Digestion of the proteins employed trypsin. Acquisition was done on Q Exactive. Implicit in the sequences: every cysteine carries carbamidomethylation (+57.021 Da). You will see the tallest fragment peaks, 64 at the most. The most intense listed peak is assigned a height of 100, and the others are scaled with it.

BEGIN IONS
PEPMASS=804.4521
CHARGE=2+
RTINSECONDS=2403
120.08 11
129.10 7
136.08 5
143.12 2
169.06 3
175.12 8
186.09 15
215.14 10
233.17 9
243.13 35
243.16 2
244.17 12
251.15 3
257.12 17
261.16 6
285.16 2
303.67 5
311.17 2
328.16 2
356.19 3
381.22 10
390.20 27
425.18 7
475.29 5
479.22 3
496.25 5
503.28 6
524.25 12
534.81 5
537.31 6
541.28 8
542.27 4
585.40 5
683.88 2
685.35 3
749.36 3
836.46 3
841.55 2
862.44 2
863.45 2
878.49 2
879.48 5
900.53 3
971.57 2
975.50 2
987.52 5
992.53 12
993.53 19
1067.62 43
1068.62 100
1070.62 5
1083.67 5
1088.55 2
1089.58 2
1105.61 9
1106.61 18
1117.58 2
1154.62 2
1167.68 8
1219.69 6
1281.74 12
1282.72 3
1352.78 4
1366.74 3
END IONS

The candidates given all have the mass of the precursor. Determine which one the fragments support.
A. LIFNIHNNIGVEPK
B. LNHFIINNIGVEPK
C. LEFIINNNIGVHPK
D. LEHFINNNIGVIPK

Answer: C
b and y ions that find a matching peak: 1 for A, 1 for B, 9 for C and 2 for D.

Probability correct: 0.99
Ion assignments:
120.08 immonium F
129.10 y1-H2O
215.14 a2
243.13 b2
244.17 y2
285.16 NIG internal
381.22 y3
390.20 b3
475.29 a4
503.28 b4
537.31 y5
878.49 y8
975.50 y9-NH3
992.53 y9
1105.61 y10